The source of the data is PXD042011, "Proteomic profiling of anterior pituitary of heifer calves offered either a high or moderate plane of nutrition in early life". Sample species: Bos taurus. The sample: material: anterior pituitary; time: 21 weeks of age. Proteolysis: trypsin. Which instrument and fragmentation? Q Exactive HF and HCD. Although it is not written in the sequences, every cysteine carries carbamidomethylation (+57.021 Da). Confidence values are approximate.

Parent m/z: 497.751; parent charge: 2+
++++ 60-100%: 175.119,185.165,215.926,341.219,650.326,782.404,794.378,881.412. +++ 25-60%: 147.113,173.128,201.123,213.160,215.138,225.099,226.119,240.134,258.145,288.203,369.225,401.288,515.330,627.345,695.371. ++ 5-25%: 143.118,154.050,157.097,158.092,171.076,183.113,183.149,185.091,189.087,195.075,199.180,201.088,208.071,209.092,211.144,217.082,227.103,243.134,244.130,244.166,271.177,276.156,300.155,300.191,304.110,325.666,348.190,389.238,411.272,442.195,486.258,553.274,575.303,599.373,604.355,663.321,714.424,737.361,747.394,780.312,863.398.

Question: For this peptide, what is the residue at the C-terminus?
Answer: Arginine, symbol R.

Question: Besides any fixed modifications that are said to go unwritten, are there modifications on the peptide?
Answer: No, none to report.

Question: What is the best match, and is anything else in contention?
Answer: ISGSPSSGFR
Conf.: 99%

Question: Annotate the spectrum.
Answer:
158.09  y1-NH3+
173.13  a2+
175.12  y1+
183.11  b2-H2O+
201.12  b2+
240.13  b3-H2O+
258.15  b3+
325.67  y6++
553.27  y5+
650.33  y6+
737.36  y7+
794.38  y8+
863.40  y9-H2O+
881.41  y9+

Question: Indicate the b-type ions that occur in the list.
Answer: b2 and b3.

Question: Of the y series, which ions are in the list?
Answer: y1, y5, y6, y7, y8 and y9.